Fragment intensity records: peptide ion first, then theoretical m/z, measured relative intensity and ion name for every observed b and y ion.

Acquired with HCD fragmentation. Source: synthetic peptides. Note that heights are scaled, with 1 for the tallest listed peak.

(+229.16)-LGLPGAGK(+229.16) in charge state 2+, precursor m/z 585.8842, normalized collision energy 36
> 329.708:0.05 <y5++>
> 343.254:0.23 <b1+>
> 376.276:0.06 <y1+>
> 400.276:0.51 <b2+>
> 433.297:0.12 <y2+>
> 504.334:0.05 <y3+>
> 513.360:0.62 <b3+>
> 561.356:0.09 <y4+>
> 658.409:1.00 <y5+>
> 667.434:0.03 <b5+>
> 738.471:0.03 <b6+>
> 771.493:0.04 <y6+>
> 795.493:0.01 <b7+>
> 828.514:0.16 <y7+>

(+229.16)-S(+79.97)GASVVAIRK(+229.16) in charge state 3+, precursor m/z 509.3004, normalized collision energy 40
> 266.692:0.04 <y2++>
> 323.234:0.06 <y3++>
> 358.753:0.11 <y4++>
> 376.276:1.00 <y1+>
> 397.169:0.13 <b1+>
> 408.287:0.06 <y5++>
> 457.821:0.06 <y6++>
> 501.337:0.21 <y7++>
> 525.227:0.12 <b3+>
> 532.377:0.04 <y2+>
> 536.856:0.15 <y8++>
> 565.366:0.42 <y9++>
> 575.813:0.09 <b9++>
> 612.259:0.07 <b4+>
> 711.328:0.10 <b5+>
> 716.498:0.05 <y4+>
> 810.396:0.09 <b6+>
> 815.566:0.04 <y5+>
> 881.433:0.05 <b7+>
> 1001.667:0.03 <y7+>

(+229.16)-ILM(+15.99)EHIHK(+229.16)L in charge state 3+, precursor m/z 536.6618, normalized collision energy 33
> 313.713:0.49 <y3++>
> 343.254:0.05 <b1+>
> 370.255:0.21 <y4++>
> 435.241:0.68 <b5++>
> 438.784:0.16 <y5++>
> 456.338:0.05 <b2+>
> 489.360:0.52 <y2+>
> 491.783:0.16 <b6++>
> 503.306:0.03 <y6++>
> 560.313:0.10 <b7++>
> 576.823:0.01 <y7++>
> 603.374:0.04 <b3+>
> 626.419:1.00 <y3+>
> 633.366:0.05 <y8++>
> 732.416:0.16 <b4+>
> 739.503:0.15 <y4+>
> 869.475:0.10 <b5+>
> 876.562:0.01 <y5+>
> 982.559:0.05 <b6+>

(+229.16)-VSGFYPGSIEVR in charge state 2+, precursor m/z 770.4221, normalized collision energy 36
> 175.119:0.56 <y1+>
> 274.187:1.00 <y2+>
> 329.239:0.58 <b1+>
> 403.230:0.05 <y3+>
> 416.271:0.22 <b2+>
> 473.292:0.22 <b3+>
> 516.314:0.03 <y4+>
> 603.346:0.04 <y5+>
> 620.361:0.59 <b4+>
> 660.367:0.05 <y6+>
> 757.420:0.39 <y7+>
> 783.424:0.85 <b5+>
> 920.484:0.14 <y8+>
> 937.498:0.08 <b7+>
> 1024.530:0.18 <b8+>
> 1067.552:0.06 <y9+>
> 1124.573:0.13 <y10+>
> 1137.614:0.05 <b9+>
> 1211.605:0.41 <y11+>
> 1266.657:0.12 <b10+>

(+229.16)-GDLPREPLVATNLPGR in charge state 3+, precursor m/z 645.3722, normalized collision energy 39
> 175.119:0.34 <y1+>
> 232.140:0.03 <y2+>
> 329.193:0.35 <y3+>
> 384.732:0.42 <b5++>
> 402.219:1.00 <b2+>
> 442.277:0.10 <y4+>
> 449.253:0.27 <b6++>
> 497.780:0.04 <b7++>
> 515.303:0.48 <b3+>
> 519.309:0.03 <y10++>
> 554.322:0.17 <b8++>
> 556.320:0.09 <y5+>
> 603.856:0.20 <b9++>
> 612.355:0.03 <b4+>
> 657.368:0.19 <y6+>
> 661.881:0.02 <y12++>
> 689.898:0.17 <b11++>
> 710.407:0.15 <y13++>
> 728.405:0.34 <y7+>
> 746.920:0.50 <b12++>
> 766.949:0.58 <y14++>
> 768.457:0.08 <b5+>
> 803.462:0.12 <b13++>
> 824.462:0.01 <y15++>
> 827.473:0.21 <y8+>
> 940.557:0.05 <y9+>
> 1037.610:0.30 <y10+>
> 1166.653:0.06 <y11+>

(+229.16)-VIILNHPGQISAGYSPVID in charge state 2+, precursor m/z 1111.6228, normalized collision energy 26
> 329.239:0.06 <b1+>
> 442.323:0.07 <b2+>
> 443.250:0.44 <y4+>
> 530.282:0.14 <y5+>
> 555.407:0.08 <b3+>
> 601.366:0.06 <b9++>
> 657.908:0.12 <b10++>
> 668.491:0.07 <b4+>
> 701.424:0.10 <b11++>
> 736.943:0.16 <b12++>
> 765.454:0.21 <b13++>
> 782.534:0.14 <b5+>
> 821.404:0.07 <y8+>
> 846.985:0.55 <b14++>
> 890.501:1.00 <b15++>
> 908.436:0.09 <y9+>
> 919.593:0.50 <b6+>
> 939.028:0.08 <b16++>
> 988.562:1.00 <b17++>
> 1045.104:0.87 <b18++>
> 1201.725:0.06 <b9+>
> 1303.653:0.20 <y13+>
> 1314.810:0.11 <b10+>
> 1401.842:0.05 <b11+>
> 1692.964:0.04 <b14+>
> 1779.995:0.06 <b15+>

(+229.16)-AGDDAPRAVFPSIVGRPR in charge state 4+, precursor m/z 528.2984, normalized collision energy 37
> 120.081:0.12 <imm. F>
> 175.119:0.07 <y1+>
> 243.151:0.02 <y4++>
> 272.172:0.08 <y2+>
> 292.685:0.09 <y5++>
> 301.207:0.03 <b1+>
> 349.227:0.03 <y6++>
> 358.229:0.02 <b2+>
> 441.269:0.17 <y8++>
> 456.740:0.05 <b7++>
> 473.256:0.29 <b3+>
> 484.625:0.05 <y13+++>
> 485.294:0.15 <y4+>
> 492.259:0.04 <b8++>
> 508.304:1.00 <y14+++>
> 514.804:0.09 <y9++>
> 541.793:0.19 <b9++>
> 546.646:0.32 <y15+++>
> 564.338:0.05 <y10++>
> 584.363:0.13 <y5+>
> 588.283:0.51 <b4+>
> 599.856:0.10 <y11++>
> 603.995:0.02 <y17+++>
> 613.674:0.02 <b16+++>
> 615.327:0.27 <b10++>
> 646.025:0.03 <b17+++>
> 659.320:0.07 <b5+>
> 697.447:0.02 <y6+>
> 707.370:0.17 <b12++>
> 763.912:0.03 <b13++>
> 784.479:0.02 <y7+>
> 881.532:0.02 <y8+>

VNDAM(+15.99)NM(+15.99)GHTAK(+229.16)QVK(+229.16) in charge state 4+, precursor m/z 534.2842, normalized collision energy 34
> 214.119:0.31 <b2+>
> 329.146:0.19 <b3+>
> 376.276:0.19 <y1+>
> 475.344:0.08 <y2+>
> 480.834:0.27 <y4++>
> 491.959:0.09 <y9+++>
> 516.352:0.44 <y5++>
> 529.973:0.28 <y10+++>
> 566.876:0.68 <y6++>
> 578.985:0.40 <y11+++>
> 602.664:0.51 <y12+++>
> 641.006:0.74 <y13+++>
> 663.917:0.49 <y8++>
> 679.020:1.00 <y14+++>
> 737.434:0.10 <y9++>
> 794.456:0.16 <y10++>

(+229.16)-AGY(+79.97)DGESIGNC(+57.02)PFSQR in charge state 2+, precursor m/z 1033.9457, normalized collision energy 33
> 175.119:0.42 <y1+>
> 301.207:0.41 <b1+>
> 303.178:0.08 <y2+>
> 358.229:0.13 <b2+>
> 390.210:0.13 <y3+>
> 601.258:0.10 <b3+>
> 634.331:0.34 <y5+>
> 716.285:1.00 <b4+>
> 773.307:0.09 <b5+>
> 794.361:0.11 <y6+>
> 902.349:0.24 <b6+>
> 908.404:0.09 <y7+>
> 965.426:0.47 <y8+>
> 989.381:0.09 <b7+>
> 1078.510:0.10 <y9+>
> 1102.466:0.09 <b8+>
> 1159.487:0.06 <b9+>
> 1165.542:0.24 <y10+>
> 1273.530:0.14 <b10+>
> 1351.606:0.73 <y12+>
> 1433.561:0.12 <b11+>
> 1466.633:0.07 <y13+>
> 1766.684:0.06 <y15+>